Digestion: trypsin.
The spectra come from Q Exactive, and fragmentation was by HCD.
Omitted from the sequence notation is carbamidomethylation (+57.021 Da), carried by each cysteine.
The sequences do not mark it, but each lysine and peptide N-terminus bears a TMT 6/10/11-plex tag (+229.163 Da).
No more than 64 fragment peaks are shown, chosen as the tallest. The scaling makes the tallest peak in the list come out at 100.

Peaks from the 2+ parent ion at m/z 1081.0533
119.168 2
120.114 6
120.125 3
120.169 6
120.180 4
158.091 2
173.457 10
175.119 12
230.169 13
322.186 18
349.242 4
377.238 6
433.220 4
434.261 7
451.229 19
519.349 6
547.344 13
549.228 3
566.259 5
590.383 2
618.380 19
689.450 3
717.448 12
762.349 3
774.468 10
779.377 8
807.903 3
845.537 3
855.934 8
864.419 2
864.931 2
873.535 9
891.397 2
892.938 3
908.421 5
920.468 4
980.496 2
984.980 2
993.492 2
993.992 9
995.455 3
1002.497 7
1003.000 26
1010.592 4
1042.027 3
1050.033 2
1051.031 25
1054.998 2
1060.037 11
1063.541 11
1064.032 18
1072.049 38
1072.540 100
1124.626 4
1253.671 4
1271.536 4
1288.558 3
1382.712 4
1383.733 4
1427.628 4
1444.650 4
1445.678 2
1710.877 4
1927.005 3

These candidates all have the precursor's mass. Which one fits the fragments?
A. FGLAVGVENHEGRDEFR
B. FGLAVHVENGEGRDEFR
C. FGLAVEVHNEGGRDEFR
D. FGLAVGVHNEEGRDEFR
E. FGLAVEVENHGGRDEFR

D, namely FGLAVGVHNEEGRDEFR. Series b and y, matched ions: 23 for A, 20 for B, 18 for C, 25 for D and 18 for E.

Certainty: very high, 99%
Annotated peaks: 158.091 -> y1-NH3; 175.119 -> y1; 230.169 -> tag ion; 322.186 -> y2; 349.242 -> a1; 377.238 -> b1; 433.220 -> y3-H2O; 434.261 -> b2; 451.229 -> y3; 519.349 -> a3; 547.344 -> b3; 549.228 -> y4-NH3; 566.259 -> y4; 590.383 -> a4; 618.380 -> b4; 689.450 -> a5; 717.448 -> b5; 762.349 -> y6-NH3; 774.468 -> b6; 779.377 -> y6; 845.537 -> a7; 855.934 -> b14(2+); 864.419 -> y15(2+); 873.535 -> b7; 891.397 -> y7-NH3; 892.938 -> y16(2+); 908.421 -> y7; 920.468 -> b15(2+); 984.980 -> b16-H2O(2+); 993.992 -> b16(2+); 1010.592 -> b8; 1072.049 -> p-H2O(2+); 1072.540 -> p-NH3(2+); 1124.626 -> b9; 1253.671 -> b10; 1271.536 -> y10-NH3; 1288.558 -> y10; 1382.712 -> b11; 1427.628 -> y12-NH3; 1444.650 -> y12; 1710.877 -> b14